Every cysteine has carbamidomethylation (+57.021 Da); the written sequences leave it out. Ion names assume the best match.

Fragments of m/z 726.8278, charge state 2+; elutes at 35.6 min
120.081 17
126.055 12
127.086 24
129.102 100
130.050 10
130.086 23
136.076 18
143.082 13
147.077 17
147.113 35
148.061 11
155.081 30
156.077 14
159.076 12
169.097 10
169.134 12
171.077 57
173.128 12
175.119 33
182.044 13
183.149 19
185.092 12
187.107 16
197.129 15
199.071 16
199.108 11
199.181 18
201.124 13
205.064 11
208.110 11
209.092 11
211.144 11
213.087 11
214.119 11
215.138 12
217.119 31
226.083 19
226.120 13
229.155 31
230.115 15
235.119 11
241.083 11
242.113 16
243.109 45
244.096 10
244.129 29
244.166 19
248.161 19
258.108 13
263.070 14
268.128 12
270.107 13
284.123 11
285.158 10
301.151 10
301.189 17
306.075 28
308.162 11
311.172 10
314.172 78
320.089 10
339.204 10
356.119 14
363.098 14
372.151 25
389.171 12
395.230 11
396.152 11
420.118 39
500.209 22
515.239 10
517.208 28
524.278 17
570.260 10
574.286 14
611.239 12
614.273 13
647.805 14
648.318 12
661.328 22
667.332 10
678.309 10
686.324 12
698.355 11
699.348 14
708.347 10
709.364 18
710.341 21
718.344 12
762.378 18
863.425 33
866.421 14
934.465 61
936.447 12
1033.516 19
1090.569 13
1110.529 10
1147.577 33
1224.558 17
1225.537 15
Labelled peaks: y1 = 147.113; y2 = 248.161; y3 = 395.230; y4 = 524.278; y5 = 661.328; y6 = 762.378; y7 = 863.425; y8 = 934.465; y9 = 1033.516; y10 = 1090.569; y11 = 1147.577; y11^2 = 574.286; y12^2 = 647.805; b2 = 306.075; b3 = 363.098; b4 = 420.118; y1-H2O = 129.102; y1-NH3 = 130.086; b4-CH4SO = 356.119; int(GGV) = 214.119; int(GGVA) = 285.158; immonium F = 120.081
Proposed sequence: [Carbamyl]-DM[Oxidation]GGVATTHEFTK (confidence 90%)
Formula: C60H93N17O23S
Calculated monoisotopic mass: 1451.6351 Da
Intensity explained: 30%
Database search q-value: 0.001
Precursor neutral mass: 1451.641 Da
Stretches of unproven order: none

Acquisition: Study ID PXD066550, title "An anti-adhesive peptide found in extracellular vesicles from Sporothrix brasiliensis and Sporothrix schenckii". Sample organism: Sporothrix sp. Digested with trypsin. Mass spectrometer Orbitrap Exploris 480, fragmentation HCD.